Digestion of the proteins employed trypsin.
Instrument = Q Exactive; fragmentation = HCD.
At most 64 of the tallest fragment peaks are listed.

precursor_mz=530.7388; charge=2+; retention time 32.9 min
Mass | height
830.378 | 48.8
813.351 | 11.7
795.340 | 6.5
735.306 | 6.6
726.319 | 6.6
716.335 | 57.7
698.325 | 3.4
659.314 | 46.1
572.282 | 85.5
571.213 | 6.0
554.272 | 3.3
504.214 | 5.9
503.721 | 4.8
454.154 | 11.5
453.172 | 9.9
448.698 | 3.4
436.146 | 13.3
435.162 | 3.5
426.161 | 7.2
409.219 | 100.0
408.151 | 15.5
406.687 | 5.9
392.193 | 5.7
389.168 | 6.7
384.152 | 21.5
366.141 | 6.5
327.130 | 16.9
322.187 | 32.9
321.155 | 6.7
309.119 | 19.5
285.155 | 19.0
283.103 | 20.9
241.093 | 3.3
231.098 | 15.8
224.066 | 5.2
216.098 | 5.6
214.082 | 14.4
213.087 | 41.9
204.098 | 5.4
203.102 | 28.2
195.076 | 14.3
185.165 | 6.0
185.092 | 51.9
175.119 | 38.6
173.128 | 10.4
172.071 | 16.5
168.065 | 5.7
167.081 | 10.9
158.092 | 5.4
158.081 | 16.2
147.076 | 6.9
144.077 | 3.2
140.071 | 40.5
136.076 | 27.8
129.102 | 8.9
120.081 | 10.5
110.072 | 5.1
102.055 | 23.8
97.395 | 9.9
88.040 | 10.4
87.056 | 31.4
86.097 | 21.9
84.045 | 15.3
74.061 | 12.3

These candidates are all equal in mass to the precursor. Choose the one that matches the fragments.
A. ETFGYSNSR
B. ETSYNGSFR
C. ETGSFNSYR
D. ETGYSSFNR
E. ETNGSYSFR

Best fit: E

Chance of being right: 99%
Ion assignments:
| m/z | ion |
|---|---|
| 74.061 | imm. T |
| 84.045 | imm. E-H2O |
| 87.056 | imm. N |
| 102.055 | a1 |
| 120.081 | imm. F |
| 136.076 | imm. Y |
| 144.077 | internal NG-CO |
| 158.092 | y1-NH3 |
| 172.071 | internal NG |
| 175.119 | y1 |
| 203.102 | a2 |
| 213.087 | b2-H2O |
| 216.098 | internal TN |
| 231.098 | b2 |
| 321.155 | y5-H2O++ |
| 322.187 | y2 |
| 327.130 | b3-H2O |
| 384.152 | b4-H2O |
| 392.193 | y3-NH3 |
| 406.687 | y7-H2O++ |
| 409.219 | y3 |
| 554.272 | y4-H2O |
| 572.282 | y4 |
| 659.314 | y5 |
| 698.325 | y6-H2O |
| 716.335 | y6 |
| 813.351 | y7-NH3 |
| 830.378 | y7 |